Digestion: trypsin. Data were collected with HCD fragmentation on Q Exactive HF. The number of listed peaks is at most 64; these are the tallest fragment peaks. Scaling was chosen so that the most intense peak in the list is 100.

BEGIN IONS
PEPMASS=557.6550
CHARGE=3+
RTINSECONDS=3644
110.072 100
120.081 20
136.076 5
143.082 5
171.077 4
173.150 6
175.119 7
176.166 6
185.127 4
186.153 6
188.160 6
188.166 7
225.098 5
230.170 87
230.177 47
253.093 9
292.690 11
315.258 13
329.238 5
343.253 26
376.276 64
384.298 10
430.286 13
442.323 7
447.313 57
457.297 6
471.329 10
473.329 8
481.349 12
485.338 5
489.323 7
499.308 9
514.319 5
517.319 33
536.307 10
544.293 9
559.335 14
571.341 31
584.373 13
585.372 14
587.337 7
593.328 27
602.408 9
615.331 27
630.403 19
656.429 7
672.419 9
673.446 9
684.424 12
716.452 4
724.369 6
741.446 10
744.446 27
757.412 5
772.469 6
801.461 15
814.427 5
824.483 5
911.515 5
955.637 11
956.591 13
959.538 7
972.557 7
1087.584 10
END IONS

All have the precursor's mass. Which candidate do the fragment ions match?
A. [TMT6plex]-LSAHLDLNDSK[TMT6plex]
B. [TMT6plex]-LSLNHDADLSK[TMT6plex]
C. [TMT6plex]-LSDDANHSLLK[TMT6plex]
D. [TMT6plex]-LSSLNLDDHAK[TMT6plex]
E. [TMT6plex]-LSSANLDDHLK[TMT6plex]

Select D ([TMT6plex]-LSSLNLDDHAK[TMT6plex]).

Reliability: very strong, 99%
Assigned peaks:
110.072	imm. H
225.098	int(DH-CO)
230.170	intact tag
253.093	int(DH)
292.690	y3^2
315.258	a1
343.253	b1
376.276	y1
430.286	b2
447.313	y2
489.323	a3
499.308	b3-H2O
517.319	b3
584.373	y3
602.408	a4
630.403	b4
716.452	a5
744.446	b5
814.427	y5
972.557	b7
1087.584	b8